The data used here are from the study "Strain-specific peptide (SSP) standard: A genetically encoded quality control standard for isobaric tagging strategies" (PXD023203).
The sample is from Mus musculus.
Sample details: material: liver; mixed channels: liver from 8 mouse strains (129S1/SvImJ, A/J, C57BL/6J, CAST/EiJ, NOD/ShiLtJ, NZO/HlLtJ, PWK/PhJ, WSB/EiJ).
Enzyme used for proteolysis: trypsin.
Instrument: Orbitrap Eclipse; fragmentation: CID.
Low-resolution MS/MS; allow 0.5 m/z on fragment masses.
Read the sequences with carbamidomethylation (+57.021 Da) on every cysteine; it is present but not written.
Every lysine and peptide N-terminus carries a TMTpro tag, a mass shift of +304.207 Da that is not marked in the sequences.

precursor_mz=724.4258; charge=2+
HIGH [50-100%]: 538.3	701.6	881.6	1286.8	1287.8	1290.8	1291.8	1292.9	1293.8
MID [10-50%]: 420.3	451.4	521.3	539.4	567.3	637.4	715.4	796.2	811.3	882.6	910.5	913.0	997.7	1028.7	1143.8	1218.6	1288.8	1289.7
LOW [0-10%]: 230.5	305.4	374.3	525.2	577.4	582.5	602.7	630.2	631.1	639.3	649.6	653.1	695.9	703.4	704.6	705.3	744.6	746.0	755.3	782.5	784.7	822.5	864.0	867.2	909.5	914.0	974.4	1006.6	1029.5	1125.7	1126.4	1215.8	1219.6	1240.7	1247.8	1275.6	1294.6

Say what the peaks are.
y(1) 451.4 | y(2) 538.3 | y(3) 637.4 | y(5) 881.6 | y(6) 1028.7 | b(1) 420.3 | b(2) 567.3 | b(5) 910.5 | b(6) 997.7 | y(2)-NH3 521.3 | p-H2O²⁺ 715.4 | y(5) iso1 882.6 | y(6) iso1 1029.5

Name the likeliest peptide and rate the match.
  S[+27.9949]FPFVSK - 90%

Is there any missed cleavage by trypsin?
None were missed.

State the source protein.
Carbamoyl-phosphate synthase [ammonia], mitochondrial (Cps1, Q8C196), residues 1263 to 1269; it is shared, with other genes numbering 1.

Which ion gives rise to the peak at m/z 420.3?
Peak at m/z 420.3, assigned b(1): the first residue (S), charge 1+.